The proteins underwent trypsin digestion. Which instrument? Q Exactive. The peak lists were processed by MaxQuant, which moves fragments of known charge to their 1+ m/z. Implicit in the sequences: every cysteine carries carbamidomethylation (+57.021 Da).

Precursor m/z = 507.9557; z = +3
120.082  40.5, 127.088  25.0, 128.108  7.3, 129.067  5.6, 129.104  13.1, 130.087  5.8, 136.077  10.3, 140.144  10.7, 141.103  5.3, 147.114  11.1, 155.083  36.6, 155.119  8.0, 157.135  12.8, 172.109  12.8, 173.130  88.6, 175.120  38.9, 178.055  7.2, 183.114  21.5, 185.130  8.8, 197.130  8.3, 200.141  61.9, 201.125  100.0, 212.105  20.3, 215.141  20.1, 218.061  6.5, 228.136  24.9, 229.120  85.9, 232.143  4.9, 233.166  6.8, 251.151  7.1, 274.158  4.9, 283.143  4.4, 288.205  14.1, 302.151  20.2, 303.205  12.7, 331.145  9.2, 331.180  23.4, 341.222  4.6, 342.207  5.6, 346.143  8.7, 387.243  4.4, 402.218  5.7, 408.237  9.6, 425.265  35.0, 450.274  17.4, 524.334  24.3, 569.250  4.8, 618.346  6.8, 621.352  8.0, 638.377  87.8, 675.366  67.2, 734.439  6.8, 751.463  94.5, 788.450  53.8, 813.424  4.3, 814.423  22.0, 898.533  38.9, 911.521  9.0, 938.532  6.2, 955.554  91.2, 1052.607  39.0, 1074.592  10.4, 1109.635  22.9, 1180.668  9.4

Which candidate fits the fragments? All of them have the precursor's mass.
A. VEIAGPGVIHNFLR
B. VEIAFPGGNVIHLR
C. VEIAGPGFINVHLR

C, which is VEIAGPGFINVHLR. For the b and y ions, the match counts are 9 for A, 8 for B and 13 for C.

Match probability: 0.99
Annotation:
imm(F) 120.082
GP-CO internal 127.088
AG internal 129.067
GP internal 155.083
IA-CO internal 157.135
y1 175.120
IA internal 185.130
IN-CO internal 200.141
a2 201.125
GPG internal 212.105
IN internal 228.136
b2 229.120
HL internal 251.151
AGPG internal 283.143
y2 288.205
PGF internal 302.151
b3 342.207
y3-NH3 408.237
y3 425.265
y4 524.334
y5-NH3 621.352
y5 638.377
y6-NH3 734.439
y6 751.463
y7 898.533
y8-NH3 938.532
y8 955.554
y9 1052.607
y10 1109.635
y11 1180.668